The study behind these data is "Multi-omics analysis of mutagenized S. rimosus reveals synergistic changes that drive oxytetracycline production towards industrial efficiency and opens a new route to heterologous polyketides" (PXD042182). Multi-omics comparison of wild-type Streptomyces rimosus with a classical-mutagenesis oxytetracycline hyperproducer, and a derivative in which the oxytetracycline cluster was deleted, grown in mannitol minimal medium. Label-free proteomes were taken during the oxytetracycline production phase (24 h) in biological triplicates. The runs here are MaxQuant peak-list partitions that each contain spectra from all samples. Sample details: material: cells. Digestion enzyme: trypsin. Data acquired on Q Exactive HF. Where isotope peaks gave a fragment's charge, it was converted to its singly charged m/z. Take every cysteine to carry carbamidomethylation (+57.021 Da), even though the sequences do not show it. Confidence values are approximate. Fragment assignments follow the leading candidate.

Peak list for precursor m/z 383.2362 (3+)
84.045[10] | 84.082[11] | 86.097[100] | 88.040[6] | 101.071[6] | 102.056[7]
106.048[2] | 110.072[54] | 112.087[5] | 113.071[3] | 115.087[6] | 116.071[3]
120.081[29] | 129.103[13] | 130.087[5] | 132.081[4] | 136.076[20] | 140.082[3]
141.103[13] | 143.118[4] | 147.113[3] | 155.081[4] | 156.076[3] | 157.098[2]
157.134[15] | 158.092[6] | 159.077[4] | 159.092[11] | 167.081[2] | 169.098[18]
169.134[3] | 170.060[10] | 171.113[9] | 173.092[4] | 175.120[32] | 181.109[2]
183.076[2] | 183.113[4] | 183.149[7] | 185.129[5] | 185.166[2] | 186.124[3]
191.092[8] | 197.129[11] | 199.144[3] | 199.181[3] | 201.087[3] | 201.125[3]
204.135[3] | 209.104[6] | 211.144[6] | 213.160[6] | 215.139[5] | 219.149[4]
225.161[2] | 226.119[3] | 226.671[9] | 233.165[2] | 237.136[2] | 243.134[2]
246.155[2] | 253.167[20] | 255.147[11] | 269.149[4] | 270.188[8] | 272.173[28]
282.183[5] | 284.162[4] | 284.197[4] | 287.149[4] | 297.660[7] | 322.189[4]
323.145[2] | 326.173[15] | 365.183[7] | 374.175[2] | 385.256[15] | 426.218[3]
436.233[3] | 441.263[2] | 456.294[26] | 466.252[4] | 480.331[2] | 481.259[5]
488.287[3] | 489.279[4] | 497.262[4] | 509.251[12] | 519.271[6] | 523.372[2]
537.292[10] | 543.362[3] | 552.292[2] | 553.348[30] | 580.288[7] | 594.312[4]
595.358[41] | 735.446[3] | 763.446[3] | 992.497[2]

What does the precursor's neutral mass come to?
It comes to 1146.687 Da, via (m/z − 1.00728) × 3.

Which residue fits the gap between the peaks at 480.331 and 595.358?
The spacing of 115.027 matches aspartate (D), whose residue mass is 115.027.

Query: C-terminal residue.
The residue is arginine (R).

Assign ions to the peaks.
175.120 -> y1 +R, 272.173 -> y2 +P, 385.256 -> y3 +L, 456.294 -> y4 +A, 553.348 -> y5 +P, 480.331 -> b4, 595.358 -> b5 +D, 763.446 -> b7 +PA, 158.092 -> y1-NH3, 255.147 -> y2-NH3, 253.167 -> b2-NH3, 282.183 -> int PAL, 326.173 -> int PLD, 86.097 -> imm. L/I, 88.040 -> imm. D, 112.087 -> imm. R-NH3

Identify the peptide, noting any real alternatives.
LRPLDPALPR, probability 99%

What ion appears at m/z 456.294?
At m/z 456.294: y4, corresponding to the last 4 residues (ALPR), charge 1+.